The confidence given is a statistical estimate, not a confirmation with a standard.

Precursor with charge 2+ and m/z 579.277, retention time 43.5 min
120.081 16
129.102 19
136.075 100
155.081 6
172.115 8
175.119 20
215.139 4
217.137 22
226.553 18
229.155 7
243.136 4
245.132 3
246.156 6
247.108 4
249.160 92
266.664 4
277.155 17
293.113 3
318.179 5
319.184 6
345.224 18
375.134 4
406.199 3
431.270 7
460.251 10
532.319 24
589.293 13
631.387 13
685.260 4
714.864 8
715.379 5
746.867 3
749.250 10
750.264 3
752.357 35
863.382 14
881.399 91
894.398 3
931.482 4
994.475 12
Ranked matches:
1. YIEYEDVAR 99%
Modified residues: none | Monoisotopic mass: 1156.5401 Da | Bonds covered: 8 of 8 | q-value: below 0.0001 | Protein match: endopeptidase La (Ferpe_1974, H9UES9) | Position in protein: 512-520 | Taxon: Fervidobacterium pennivorans | Measured neutral mass: 1156.539 Da | Order not shown by the fragments: none
Fragment annotation:
m/z 136.08: immonium Y
m/z 175.12: y1
m/z 215.14: IE-CO internal
m/z 243.14: IE internal
m/z 246.16: y2
m/z 249.16: a2
m/z 277.16: b2
m/z 293.11: EY internal
m/z 345.22: y3
m/z 406.20: b3
m/z 460.25: y4
m/z 589.29: y5
m/z 752.36: y6
m/z 863.38: y7-H2O
m/z 881.40: y7
m/z 994.48: y8

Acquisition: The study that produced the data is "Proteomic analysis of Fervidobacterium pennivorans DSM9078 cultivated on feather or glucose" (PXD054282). Biological source: Fervidobacterium pennivorans DSM 9078. Experimental condition: strain: DSM 9078; genome: CP003260. The peptides come from proteins digested with trypsin. MS used: Orbitrap Exploris 480.